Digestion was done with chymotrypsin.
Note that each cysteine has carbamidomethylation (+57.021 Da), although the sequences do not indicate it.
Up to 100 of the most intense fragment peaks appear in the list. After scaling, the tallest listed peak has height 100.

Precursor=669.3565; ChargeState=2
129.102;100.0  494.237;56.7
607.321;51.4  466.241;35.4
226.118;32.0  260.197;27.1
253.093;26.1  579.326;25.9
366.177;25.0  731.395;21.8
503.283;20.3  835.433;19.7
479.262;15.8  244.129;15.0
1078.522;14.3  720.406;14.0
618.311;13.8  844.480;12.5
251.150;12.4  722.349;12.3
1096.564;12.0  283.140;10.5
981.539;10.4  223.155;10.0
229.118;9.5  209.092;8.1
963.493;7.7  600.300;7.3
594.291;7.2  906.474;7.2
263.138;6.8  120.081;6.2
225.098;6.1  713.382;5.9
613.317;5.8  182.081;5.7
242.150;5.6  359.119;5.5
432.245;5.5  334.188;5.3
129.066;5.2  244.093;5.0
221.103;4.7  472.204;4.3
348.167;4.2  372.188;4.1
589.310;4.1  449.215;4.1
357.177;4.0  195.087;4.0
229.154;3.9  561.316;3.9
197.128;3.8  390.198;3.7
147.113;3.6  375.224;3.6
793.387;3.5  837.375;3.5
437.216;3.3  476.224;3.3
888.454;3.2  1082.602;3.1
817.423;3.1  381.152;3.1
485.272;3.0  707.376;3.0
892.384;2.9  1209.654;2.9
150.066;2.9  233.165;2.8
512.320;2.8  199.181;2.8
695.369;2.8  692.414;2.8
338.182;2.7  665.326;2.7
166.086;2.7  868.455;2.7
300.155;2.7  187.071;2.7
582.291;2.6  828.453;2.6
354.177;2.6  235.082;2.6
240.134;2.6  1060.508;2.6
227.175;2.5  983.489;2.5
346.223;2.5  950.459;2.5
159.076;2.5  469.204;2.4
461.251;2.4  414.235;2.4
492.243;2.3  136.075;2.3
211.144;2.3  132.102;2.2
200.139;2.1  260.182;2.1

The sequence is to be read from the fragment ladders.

The uncharged mass of the precursor at m/z 669.3565 (2+) is 1336.698 Da.

y ions: C-terminus first, starting mass water plus a proton (19.018):
y1 132.102: +113.084 = L/I
y2 260.197: +128.095 = K
y3 375.224: +115.027 = D
y4 432.245: +57.021 = G
y5 503.283: +71.038 = A
y6 618.311: +115.028 = D
y7 731.395: +113.084 = L/I
y8 844.480: +113.085 = L/I
y9 981.539: +137.059 = H
y10 1096.564: +115.025 = D
y11 1209.654: +113.090 = L/I
Subtracting the last y ion from MH+: 128.05 = perhaps Q, or A + G (order unknown)

The b series is read from the N-terminus and starts from a proton (1.007):
b 129.066: +128.059 = perhaps Q, or A + G (order unknown)
b 242.150: +113.084 = L/I
b 357.177: +115.027 = D
b 494.237: +137.060 = H
b 607.321: +113.084 = L/I
b 720.406: +113.085 = L/I
b 835.433: +115.027 = D
b 906.474: +71.041 = A
b 963.493: +57.019 = G
b 1078.522: +115.029 = D
Between the last b ion and the whole peptide (MH+ - H2O): 241.17 = perhaps K + L/I (order unknown)

Putting the steps together: [128.059]LDHLLDAGDKL. This is not a full sequence. Mass does not tell L from I, so L stands for either.

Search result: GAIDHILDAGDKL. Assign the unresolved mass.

128.059 Da is GA, whose residues add up to 128.059.
The peptide's calculated mass is 1336.699 Da.

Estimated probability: 0.99
Ion assignments: b2 at 129.07, y1 at 132.10, b3 at 242.15, DAG internal at 244.09, y2 at 260.20, AID internal at 300.16, b4 at 357.18, DAGD internal at 359.12, IDH internal at 366.18, AGDK internal at 372.19, y3 at 375.22, y4-H2O at 414.24, y4 at 432.25, AIDH internal at 437.22, a5 at 466.24, b5-H2O at 476.22, IDHI internal at 479.26, y5-H2O at 485.27, b5 at 494.24, y5 at 503.28, a6 at 579.33, b6-H2O at 589.31, y6-H2O at 600.30, b6 at 607.32, y6 at 618.31, a7 at 692.41, y7-H2O at 713.38, b7 at 720.41, y7 at 731.40, b8-H2O at 817.42, b8 at 835.43, y8 at 844.48, b9-H2O at 888.45, b9 at 906.47, b10 at 963.49, y9 at 981.54, b11-H2O at 1060.51, b11 at 1078.52, y10 at 1096.56, y11 at 1209.65